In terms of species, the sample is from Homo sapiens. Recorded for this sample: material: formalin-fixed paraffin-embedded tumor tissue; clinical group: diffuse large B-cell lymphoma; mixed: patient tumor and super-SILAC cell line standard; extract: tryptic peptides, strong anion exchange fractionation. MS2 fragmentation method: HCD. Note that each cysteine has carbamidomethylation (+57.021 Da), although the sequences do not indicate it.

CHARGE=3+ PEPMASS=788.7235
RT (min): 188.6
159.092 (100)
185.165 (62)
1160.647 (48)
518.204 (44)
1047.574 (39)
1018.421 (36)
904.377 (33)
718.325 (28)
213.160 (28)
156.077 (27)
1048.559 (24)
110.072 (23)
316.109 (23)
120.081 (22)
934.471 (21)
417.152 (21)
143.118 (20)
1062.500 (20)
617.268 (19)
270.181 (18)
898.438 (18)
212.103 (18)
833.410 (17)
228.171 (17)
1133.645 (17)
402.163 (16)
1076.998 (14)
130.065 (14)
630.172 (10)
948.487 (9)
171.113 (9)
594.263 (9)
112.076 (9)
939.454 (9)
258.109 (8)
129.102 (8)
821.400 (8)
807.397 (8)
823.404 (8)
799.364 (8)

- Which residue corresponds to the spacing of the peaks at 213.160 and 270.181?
  For a gap of 57.021, the match is glycine (G), with residue mass 57.021.

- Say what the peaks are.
  156.077 [y1] | 316.109 [y2] | 417.152 [y3] | 518.204 [y4] | 617.268 [y5] | 718.325 [y6] | 904.377 [y8] | 1018.421 [y9] | 898.438 [y15^2] | 213.160 [b2] | 270.181 [b3] | 821.400 [b8] | 934.471 [b9] | 1047.574 [b10] | 1160.647 [b11] | 185.165 [a2] | 402.163 [internal NN[+0.9840]AT] | 110.072 [H immonium] | 159.092 [W immonium]

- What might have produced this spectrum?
  #1 IVGAPMHDLLLWNN[+0.9840]ATVTTCH (highly likely)
#2 IVGAPMHDLLLWN[+0.9840]NATVTTCH (less likely)
Same sequence; the site is what is uncertain.

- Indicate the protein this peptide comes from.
  C-1-tetrahydrofolate synthase, cytoplasmic (MTHFD1, P11586), residues 176 to 196.

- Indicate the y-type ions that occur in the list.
  y1, y2, y3, y4, y5, y6, y8, y9 and y15.

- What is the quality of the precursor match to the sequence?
  Theoretical m/z = 788.7207, thus error = +3.6 ppm.